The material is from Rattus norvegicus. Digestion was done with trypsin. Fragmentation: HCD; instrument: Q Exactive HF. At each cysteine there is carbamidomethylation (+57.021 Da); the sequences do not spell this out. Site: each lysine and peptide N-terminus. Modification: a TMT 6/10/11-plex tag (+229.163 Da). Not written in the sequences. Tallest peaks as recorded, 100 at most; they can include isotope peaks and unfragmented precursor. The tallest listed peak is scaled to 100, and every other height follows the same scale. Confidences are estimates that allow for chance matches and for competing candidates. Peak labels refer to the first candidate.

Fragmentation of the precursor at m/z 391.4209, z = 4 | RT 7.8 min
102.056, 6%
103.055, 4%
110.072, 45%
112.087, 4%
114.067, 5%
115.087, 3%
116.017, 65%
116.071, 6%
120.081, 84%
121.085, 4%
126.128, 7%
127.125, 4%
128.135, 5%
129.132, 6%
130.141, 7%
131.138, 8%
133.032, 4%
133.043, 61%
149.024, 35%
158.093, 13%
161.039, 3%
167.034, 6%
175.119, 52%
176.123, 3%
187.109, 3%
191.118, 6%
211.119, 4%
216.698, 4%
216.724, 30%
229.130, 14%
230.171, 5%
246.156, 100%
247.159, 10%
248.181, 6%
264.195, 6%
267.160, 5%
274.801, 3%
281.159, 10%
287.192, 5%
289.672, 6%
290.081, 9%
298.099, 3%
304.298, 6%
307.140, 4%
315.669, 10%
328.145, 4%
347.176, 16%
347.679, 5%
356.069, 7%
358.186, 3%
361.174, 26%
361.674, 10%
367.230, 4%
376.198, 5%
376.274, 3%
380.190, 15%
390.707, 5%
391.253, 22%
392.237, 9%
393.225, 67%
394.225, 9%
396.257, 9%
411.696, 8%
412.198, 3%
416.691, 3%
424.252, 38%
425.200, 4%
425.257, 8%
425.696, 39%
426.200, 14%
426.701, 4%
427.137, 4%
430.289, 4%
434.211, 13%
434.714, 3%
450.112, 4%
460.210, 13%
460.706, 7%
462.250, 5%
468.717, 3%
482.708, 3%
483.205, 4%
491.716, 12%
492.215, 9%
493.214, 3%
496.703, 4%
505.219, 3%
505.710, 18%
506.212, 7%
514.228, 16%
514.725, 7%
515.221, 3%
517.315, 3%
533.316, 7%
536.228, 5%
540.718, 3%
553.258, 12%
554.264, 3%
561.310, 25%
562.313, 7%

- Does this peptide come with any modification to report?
  Modifications to report: none.

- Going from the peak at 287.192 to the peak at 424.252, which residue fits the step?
  The gap is 137.060, which matches histidine (H), residue mass 137.059.

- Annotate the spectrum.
  175.119 -> y(1) +R, 246.156 -> y(2) +A, 393.225 -> y(3) +F, 553.258 -> y(4) +C, 287.192 -> b(1) +G, 424.252 -> b(2) +H, 561.310 -> b(3) +H, 281.159 -> b(3)++, 361.174 -> b(4)++ +C, 425.696 -> b(5)++ +E, 505.710 -> b(6)++ +C, 158.093 -> y(1)-NH3, 229.130 -> y(2)-NH3, 376.198 -> y(3)-NH3, 536.228 -> y(4)-NH3, 416.691 -> b(5)-H2O++, 496.703 -> b(6)-H2O++, 396.257 -> a(2), 533.316 -> a(3), 290.081 -> internal CE, 298.099 -> internal HC, 427.137 -> internal HCE, 450.112 -> internal CEC, 102.056 -> Imm-E, 110.072 -> Imm-H, 112.087 -> Imm-R-NH3, 120.081 -> Imm-F, 133.043 -> Imm-C(cam), 230.171 -> whole tag, 126.128 -> tag reporter, 127.125 -> tag reporter, 128.135 -> tag reporter, 129.132 -> tag reporter, 130.141 -> tag reporter, 131.138 -> tag reporter, 121.085 -> Imm-F M+1, 176.123 -> y(1) M+1, 247.159 -> y(2) M+1, 361.674 -> b(4)++ M+1, 394.225 -> y(3) M+1, 425.257 -> b(2) M+1, 426.200 -> b(5)++ M+1, 426.701 -> b(5)++ M+2, 506.212 -> b(6)++ M+1, 554.264 -> y(4) M+1, 562.313 -> b(3) M+1

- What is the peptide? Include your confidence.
  GHHCECCFAR - confident